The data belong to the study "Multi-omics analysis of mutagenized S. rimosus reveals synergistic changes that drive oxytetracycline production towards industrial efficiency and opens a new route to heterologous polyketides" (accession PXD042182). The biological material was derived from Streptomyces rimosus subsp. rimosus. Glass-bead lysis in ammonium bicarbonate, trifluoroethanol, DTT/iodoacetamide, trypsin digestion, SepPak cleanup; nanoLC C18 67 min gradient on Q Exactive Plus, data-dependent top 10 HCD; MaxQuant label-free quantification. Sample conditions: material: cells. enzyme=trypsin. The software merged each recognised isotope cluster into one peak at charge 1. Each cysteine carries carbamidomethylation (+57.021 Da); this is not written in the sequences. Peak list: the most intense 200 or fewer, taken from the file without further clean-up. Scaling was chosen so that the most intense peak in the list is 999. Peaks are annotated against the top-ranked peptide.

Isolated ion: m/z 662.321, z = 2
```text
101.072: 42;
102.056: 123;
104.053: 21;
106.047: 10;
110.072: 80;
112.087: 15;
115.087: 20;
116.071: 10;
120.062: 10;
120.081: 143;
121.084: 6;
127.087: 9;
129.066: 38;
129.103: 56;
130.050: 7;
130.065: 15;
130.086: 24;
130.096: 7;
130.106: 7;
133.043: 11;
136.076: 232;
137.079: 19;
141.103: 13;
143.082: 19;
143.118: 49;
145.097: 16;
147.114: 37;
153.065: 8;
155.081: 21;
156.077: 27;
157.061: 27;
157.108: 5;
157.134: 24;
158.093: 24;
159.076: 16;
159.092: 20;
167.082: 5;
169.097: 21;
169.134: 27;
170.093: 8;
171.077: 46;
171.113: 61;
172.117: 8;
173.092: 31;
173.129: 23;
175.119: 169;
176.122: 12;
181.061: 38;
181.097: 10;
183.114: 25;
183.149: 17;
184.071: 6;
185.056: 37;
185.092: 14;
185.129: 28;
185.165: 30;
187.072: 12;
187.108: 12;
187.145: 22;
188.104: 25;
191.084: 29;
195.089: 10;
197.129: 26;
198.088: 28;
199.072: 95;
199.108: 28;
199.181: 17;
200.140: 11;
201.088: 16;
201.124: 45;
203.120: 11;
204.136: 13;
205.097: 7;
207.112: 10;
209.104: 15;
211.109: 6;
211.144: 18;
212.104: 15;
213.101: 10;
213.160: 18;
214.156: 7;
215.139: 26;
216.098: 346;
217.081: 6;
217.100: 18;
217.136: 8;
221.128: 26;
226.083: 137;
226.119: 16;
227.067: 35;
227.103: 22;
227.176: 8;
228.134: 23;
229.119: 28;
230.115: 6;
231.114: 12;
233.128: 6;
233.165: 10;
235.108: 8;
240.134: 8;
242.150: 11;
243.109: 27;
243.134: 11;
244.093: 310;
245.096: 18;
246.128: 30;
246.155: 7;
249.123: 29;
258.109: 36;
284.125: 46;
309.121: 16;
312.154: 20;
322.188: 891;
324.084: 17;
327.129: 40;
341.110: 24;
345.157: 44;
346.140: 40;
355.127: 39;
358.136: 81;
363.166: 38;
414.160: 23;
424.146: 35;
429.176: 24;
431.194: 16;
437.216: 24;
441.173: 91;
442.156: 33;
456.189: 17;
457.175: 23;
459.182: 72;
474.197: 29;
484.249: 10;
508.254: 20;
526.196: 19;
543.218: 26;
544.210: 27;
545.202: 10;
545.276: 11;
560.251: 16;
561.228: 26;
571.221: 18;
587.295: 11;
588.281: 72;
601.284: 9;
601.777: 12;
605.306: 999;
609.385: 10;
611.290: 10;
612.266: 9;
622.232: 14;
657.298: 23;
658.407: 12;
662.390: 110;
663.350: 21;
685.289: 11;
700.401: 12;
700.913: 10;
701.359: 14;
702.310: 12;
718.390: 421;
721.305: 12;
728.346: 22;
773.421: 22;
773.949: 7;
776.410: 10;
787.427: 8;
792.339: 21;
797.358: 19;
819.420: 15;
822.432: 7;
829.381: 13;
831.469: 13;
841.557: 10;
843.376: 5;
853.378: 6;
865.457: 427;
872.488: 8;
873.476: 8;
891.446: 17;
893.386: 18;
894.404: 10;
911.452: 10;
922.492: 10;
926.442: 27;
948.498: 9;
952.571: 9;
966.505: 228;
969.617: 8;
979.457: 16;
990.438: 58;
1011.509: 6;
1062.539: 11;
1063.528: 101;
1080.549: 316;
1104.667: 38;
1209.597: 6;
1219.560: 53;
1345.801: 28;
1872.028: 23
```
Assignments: 605.306 [y5] | 322.188 [y2] | 865.457 [y7] | 718.390 [y6] | 216.098 [a2] | 1080.549 [y9] | 244.093 [b2] | 966.505 [y8] | 175.119 [y1] | 120.081 [Imm-F] | 226.083 [b2-H2O] | 102.056 [Imm-E] | 1063.528 [y9-NH3] | 441.173 [b4-H2O] | 358.136 [b3] | 588.281 [y5-NH3] | 459.182 [b4] | 284.125 [PAD internal] | 345.157 [NTF-H2O internal] | 363.166 [NTF internal] | 227.067 [b2-NH3] | 442.156 [b4-NH3] | 249.123 [TF internal] | 221.128 [TF-CO internal] | 158.093 [y1-NH3] | 341.110 [b3-NH3] | 437.216 [y3] | 169.097 [PA internal] | 508.254 [y4] | 245.096 [b2 M+1] | 211.144 [LP internal] | 217.100 [a2 M+1] | 183.149 [LP-CO internal] | 159.076 [AD-CO internal] | 431.194 [PADF internal] | 112.087 [Imm-R-NH3] | 701.359 [y6-NH3] | 141.103 [PA-CO internal] | 702.310 [b6-NH3] | 187.072 [AD internal] | 231.114 [TF-H2O internal] | 176.122 [y1 M+1] | 1062.539 [y9-H2O] | 587.295 [y5-H2O] | 948.498 [y8-H2O] | 1209.597 [y10] | 121.084 [Imm-F M+1] | 157.108 [y1-H2O]
Candidate sequences: {"NENTFLPADFR": "99%"}
Modified residues: none
Calculated monoisotopic mass: 1322.6255 Da
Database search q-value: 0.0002
Source protein: glycerophosphodiester phosphodiesterase (glpQ3, A0ABY3ZBL2)
Order not shown by the fragments: none